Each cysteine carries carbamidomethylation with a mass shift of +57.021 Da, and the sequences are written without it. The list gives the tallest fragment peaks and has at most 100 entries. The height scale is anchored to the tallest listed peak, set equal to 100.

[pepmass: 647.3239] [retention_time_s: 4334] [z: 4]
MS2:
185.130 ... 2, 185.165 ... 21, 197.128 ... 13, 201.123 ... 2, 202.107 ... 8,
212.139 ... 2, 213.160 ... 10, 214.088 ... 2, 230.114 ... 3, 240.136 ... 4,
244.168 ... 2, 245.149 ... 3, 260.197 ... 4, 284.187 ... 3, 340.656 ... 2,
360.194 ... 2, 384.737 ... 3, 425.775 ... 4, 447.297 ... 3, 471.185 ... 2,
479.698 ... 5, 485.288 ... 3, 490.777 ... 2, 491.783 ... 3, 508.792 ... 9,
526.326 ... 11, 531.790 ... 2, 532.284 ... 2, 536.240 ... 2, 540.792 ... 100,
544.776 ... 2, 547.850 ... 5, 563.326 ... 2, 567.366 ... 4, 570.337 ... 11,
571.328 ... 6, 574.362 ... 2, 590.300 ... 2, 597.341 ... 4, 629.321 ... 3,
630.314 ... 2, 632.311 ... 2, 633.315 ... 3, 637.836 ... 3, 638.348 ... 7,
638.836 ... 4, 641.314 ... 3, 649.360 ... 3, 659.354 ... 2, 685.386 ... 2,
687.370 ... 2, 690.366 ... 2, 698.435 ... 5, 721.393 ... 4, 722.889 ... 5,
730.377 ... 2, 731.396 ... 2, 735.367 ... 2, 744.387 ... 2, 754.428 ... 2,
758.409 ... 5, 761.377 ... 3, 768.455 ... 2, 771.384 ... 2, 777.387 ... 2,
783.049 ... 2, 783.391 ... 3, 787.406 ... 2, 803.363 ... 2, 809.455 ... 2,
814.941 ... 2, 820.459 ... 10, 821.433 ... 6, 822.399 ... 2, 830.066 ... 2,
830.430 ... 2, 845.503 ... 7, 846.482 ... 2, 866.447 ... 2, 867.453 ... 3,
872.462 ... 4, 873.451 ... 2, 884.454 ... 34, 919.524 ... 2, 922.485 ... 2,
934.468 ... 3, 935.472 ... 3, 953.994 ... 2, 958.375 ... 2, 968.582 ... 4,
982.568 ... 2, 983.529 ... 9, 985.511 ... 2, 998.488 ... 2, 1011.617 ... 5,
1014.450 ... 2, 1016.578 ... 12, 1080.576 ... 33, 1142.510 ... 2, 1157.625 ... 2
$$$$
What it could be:
1. (+26)-VNESSHYDLAFTDVHFKPGQIR: less likely, 35%
Observed mass: 2585.266 Da
Explained peaks:
| m/z | ion |
|---|---|
| 570.337 | y5 |
| 845.503 | y7 |
| 758.409 | y13^2 |
| 722.889 | y12^2 |
| 698.435 | y6 |
| 479.698 | b8^2 |
| 872.462 | y15^2 |
| 240.136 | b2 |
| 491.783 | y8^2 |
| 649.360 | y11^2 |
| 982.568 | y8 |
| 958.375 | b8 |
| 212.139 | a2 |
| 953.994 | y16^2 |
| 536.240 | b9^2 |
| 1142.510 | b10 |
| 471.185 | b8-NH3^2 |
| 783.049 | y20^3 |
| 814.941 | y14^2 |
| 340.656 | b6^2 |

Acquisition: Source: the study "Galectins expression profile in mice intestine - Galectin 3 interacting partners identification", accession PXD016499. The sample was prepared from Mus musculus. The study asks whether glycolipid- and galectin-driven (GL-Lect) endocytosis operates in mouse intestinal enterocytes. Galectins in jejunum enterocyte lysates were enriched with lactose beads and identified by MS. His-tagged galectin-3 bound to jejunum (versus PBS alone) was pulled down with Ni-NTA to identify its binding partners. Peptides were generated by digestion with trypsin. The fragmentation method was HCD.